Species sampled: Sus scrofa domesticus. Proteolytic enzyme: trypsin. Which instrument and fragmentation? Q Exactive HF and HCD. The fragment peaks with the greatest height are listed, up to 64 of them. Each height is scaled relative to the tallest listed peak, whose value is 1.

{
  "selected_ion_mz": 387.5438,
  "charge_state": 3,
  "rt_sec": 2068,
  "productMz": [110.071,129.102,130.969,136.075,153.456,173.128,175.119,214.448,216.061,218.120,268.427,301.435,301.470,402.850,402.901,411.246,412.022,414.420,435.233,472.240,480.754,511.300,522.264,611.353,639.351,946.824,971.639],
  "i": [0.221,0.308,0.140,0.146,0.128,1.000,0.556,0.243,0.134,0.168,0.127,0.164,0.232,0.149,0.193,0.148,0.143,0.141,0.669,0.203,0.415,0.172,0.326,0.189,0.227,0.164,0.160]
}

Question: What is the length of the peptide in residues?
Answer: The peptide has 10 residues.

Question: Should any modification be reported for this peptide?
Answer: Modifications to report: none.

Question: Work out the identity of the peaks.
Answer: 175.119 [y1+], 435.233 [y3+], 218.120 [y3++], 522.264 [y4+], 480.754 [y8++], 511.300 [b5+], 639.351 [b6+], 472.240 [y8-NH3++], 173.128 [a2+], 136.075 [imm. Y]

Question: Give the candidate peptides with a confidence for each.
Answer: SIRPGQSPYR
Confidence: high, 99%